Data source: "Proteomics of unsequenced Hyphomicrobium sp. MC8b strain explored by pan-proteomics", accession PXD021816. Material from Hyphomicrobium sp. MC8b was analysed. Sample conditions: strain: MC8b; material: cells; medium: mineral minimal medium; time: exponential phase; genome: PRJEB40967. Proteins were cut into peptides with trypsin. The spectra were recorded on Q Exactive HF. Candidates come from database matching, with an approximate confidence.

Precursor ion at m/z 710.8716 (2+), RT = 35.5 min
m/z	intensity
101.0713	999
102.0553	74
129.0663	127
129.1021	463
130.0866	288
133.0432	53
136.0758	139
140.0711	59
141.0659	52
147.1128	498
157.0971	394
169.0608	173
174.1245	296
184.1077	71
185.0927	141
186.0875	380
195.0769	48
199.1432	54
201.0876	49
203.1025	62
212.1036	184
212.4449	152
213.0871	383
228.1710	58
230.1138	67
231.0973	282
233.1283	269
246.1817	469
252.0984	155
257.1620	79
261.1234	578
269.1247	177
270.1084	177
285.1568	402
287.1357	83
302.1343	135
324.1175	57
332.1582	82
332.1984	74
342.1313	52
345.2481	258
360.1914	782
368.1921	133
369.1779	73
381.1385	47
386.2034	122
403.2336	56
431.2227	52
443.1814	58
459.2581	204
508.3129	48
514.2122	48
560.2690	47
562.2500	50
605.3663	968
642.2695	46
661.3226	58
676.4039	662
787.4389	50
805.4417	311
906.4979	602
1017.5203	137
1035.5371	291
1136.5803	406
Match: VGQTETQ(deam)APYVVK
Confidence in the match: almost certain, 99%
Mods: deamidation on Q7
Chemical formula: C63H101N15O22
Monoisotopic mass: 1419.7246 Da
Precursor mass error: +2.9 ppm
Share of listed intensity explained: 84%
Bond coverage: 11 of 12
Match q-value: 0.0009
Protein match: Methanol dehydrogenase (Cytochrome) large subunit apoprotein (SAMN04488557_2193, A0A1I7NHC5)
Protein positions: 186-198
Precursor neutral mass: 1419.729 Da
Assigned peaks: y1 (147.1128); y2 (246.1817); y3 (345.2481); y4 (508.3129); y5 (605.3663); y6 (676.4039); y7 (805.4417); y8 (906.4979); y9 (1035.5371); y10 (1136.5803); b2 (157.0971); b3 (285.1568); b4 (386.2034); y1-NH3 (130.0866); y2-H2O (228.1710); y9-H2O (1017.5203); b4-H2O (368.1921); b4-NH3 (369.1779); a2 (129.1021); a3 (257.1620); int(GQ) (186.0875); int(VV) (199.1432); int(Q(deam)A) (201.0876); int(TE-CO) (203.1025); int(QT-H2O) (212.1036); int(TE-H2O) (213.0871); int(QT) (230.1138); int(TE) (231.0973); int(PY-CO) (233.1283); int(PY) (261.1234); int(GQT-H2O) (269.1247); int(GQT) (287.1357); int(TQ(deam)A) (302.1343); int(APY) (332.1582); int(PYV) (360.1914); int(PYVV) (459.2581); Q immonium (101.0713); E immonium (102.0553); Y immonium (136.0758)